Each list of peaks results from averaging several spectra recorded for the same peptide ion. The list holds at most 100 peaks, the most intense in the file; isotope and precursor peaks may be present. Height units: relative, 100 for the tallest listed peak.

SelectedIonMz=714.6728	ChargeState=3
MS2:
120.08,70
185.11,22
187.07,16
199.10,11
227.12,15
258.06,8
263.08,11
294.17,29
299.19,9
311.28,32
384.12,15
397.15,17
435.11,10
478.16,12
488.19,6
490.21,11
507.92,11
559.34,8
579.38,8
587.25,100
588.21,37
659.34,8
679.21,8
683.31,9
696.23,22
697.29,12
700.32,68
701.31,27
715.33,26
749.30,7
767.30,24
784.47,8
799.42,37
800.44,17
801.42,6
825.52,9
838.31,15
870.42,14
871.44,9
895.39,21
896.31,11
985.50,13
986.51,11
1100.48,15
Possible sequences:
* PDHQFAAAGFDDAVLPWER	very strong
Modified residues: none | Elemental formula: C98H136N26O29 | Order taken from the database: P1-Q4, F5-A6, W17-R19
Assignments:
- 490.21: y3
- 587.25: y4
- 294.17: y4²⁺
- 700.32: y5
- 799.42: y6
- 870.42: y7
- 985.50: y8
- 1100.48: y9
- 478.16: b4
- 696.23: b6
- 767.30: b7
- 384.12: b7²⁺
- 838.31: b8
- 895.39: b9
- 579.38: b11²⁺
- 683.31: y5-NH3
- 679.21: b6-NH3
- 749.30: b7-H2O
- 185.11: a2
- 120.08: imm. F
- 588.21: y4+i
- 697.29: b6+i
- 701.31: y5+i
- 800.44: y6+i
- 871.44: y7+i
- 896.31: b9+i

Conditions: Taxon: Zea mays. Tandem mass spectra were obtained by HCD. The fragment scans are low resolution (about ±0.5 m/z).